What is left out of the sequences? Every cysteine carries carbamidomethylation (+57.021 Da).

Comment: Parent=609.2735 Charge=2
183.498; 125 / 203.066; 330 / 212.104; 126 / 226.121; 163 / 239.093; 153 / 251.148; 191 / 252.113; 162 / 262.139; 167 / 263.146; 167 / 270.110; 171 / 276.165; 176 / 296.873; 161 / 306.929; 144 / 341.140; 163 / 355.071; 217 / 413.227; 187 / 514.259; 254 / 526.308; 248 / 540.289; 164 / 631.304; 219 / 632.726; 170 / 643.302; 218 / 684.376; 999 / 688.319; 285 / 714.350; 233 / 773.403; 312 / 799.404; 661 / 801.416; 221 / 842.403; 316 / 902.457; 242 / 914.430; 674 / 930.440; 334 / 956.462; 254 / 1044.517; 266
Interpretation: SDTDDGTLHTR [99%]
Mods: none
Elemental formula: C47H76N16O22
Theoretical neutral mass: 1216.5320 Da
Intensity explained: 37%
Bonds covered: 7 of 10
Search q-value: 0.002
Precursor neutral mass: 1216.532 Da
Residues the ladder does not order: S1-D2, G6-T7, T10-R11
Assignments: 684.376 y6, 914.430 y8, 799.404 y7, 203.066 b2, 526.308 y4, 413.227 y3, 276.165 y2

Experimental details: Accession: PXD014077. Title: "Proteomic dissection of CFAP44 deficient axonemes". Sample: Leishmania mexicana MHOM/GT/2001/U1103. The sample: strain: MHOM/GT/2001/U1103 Cas9 T7; material: flagellar skeletons (axonemes) of promastigotes; genotype: parental (Cas9 T7); extract: detergent- and salt-insoluble flagellar skeleton fraction. Cleaved with trypsin. The mass spectrometer used was Q Exactive, with HCD as the fragmentation method.